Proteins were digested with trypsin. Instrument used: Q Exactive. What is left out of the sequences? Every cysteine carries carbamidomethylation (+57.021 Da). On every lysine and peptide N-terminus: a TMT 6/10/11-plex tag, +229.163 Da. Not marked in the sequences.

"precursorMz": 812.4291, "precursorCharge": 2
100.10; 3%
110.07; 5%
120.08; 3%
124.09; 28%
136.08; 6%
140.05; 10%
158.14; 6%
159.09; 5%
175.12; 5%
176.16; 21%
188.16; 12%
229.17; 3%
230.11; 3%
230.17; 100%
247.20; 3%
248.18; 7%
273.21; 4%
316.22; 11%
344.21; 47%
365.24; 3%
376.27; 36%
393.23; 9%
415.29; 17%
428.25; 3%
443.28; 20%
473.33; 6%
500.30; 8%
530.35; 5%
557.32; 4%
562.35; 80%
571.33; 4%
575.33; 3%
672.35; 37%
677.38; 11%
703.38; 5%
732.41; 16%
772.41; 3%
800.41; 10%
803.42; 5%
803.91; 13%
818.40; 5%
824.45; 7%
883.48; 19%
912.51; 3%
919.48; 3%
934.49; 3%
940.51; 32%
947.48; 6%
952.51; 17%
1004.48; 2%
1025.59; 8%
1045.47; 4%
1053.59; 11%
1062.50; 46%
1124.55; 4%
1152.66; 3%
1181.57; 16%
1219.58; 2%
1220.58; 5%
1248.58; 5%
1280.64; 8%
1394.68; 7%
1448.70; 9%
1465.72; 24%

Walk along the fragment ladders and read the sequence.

Precursor at m/z 812.4291 and 2+, hence neutral mass 1622.844 Da.

The y series goes from the C-terminus, and its starting value is water plus a proton (19.018):
y1 376.27: +357.25 = K(+229.16)
y2 562.35: +186.08 = W
y3 677.38: +115.03 = D
y4 824.45: +147.07 = F
y5 952.51: +128.06 = Q
y7 1124.55: +172.04 = a gap (could be D + G, in either order)
y8 1181.57: +57.02 = G
y9 1280.64: +99.07 = V
Spacing between the final y ion and MH+: 343.21 = N with the terminal +229.16

The b-ion series, read from the N-terminus, with a start of 1.007 (one proton):
b1 344.21: +343.20 = N with the terminal +229.16
b2 443.28: +99.07 = V
b3 500.30: +57.02 = G
b4 557.32: +57.02 = G
b5 672.35: +115.03 = D
b6 800.41: +128.06 = Q
b7 947.48: +147.07 = F
b8 1062.50: +115.02 = D
b9 1248.58: +186.08 = W
What remains between the final b ion and the whole peptide (MH+, less water)? 357.26 = K(+229.16)

The matched sequence, NVGGDQFDWK, has a theoretical mass of 1622.846 Da.

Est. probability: 0.99
Annotated peaks: imm. F = 120.08 | imm. W = 159.09 | tag ion = 230.17 | a1 = 316.22 | b1 = 344.21 | y1 = 376.27 | a2 = 415.29 | b2 = 443.28 | b3 = 500.30 | b4 = 557.32 | y2 = 562.35 | b5 = 672.35 | y3 = 677.38 | a6 = 772.41 | b6 = 800.41 | precursor-H2O^2+ = 803.42 | precursor-NH3^2+ = 803.91 | y4 = 824.45 | a7 = 919.48 | y5-H2O = 934.49 | b7 = 947.48 | y5 = 952.51 | b8-NH3 = 1045.47 | b8 = 1062.50 | y7 = 1124.55 | y8 = 1181.57 | a9 = 1220.58 | b9 = 1248.58 | y9 = 1280.64